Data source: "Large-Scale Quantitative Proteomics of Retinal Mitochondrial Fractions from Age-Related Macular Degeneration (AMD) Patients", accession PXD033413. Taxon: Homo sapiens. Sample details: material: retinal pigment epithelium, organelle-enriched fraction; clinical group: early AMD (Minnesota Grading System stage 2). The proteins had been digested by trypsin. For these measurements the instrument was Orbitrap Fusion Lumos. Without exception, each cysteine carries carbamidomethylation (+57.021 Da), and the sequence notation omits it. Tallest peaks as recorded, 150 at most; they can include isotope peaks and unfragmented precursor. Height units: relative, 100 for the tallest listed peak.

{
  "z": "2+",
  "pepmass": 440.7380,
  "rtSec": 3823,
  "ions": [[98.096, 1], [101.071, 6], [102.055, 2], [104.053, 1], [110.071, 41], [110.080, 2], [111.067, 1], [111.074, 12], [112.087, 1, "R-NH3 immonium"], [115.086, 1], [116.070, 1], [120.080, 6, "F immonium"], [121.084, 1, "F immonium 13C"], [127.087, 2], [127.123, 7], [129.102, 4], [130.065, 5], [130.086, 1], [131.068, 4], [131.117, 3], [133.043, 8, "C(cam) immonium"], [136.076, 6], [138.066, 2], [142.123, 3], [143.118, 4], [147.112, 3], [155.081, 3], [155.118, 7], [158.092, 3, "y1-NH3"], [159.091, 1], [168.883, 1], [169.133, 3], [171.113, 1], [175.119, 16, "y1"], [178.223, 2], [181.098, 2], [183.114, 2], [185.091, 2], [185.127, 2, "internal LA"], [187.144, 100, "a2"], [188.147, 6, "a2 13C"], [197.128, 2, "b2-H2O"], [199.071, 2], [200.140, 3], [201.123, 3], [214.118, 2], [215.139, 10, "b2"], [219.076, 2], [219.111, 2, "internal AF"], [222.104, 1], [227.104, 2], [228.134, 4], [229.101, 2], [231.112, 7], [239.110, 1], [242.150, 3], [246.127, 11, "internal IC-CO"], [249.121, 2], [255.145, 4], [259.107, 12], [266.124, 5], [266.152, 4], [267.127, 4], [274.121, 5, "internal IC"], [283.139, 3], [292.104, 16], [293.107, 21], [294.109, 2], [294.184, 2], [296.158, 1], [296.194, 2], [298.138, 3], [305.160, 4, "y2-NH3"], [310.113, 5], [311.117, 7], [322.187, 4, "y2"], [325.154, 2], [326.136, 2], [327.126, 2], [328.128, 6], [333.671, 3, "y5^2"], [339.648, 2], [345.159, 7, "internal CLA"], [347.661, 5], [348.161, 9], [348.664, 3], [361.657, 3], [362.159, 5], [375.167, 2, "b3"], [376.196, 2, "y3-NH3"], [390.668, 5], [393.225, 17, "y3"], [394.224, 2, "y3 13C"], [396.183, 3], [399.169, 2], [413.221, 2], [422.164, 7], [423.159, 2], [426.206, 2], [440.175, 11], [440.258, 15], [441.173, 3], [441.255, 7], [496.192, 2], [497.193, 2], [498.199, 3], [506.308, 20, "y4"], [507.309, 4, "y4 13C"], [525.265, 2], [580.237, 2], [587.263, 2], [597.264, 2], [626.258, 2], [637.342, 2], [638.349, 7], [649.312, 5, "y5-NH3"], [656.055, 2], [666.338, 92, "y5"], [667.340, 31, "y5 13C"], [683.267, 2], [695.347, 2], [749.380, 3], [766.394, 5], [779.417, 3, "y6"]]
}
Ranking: {"TICLAFR": "near certain, 99%"}
Formula: C39H65N11O10S
Calculated monoisotopic mass: 879.4637 Da
Share of listed intensity explained: 48%
Bond coverage: 6 of 6
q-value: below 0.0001
Protein: Plasma membrane calcium-transporting ATPase 1 (ATP2B1, P20020)
Residues: 647-653
Order not fixed by the main ion series: none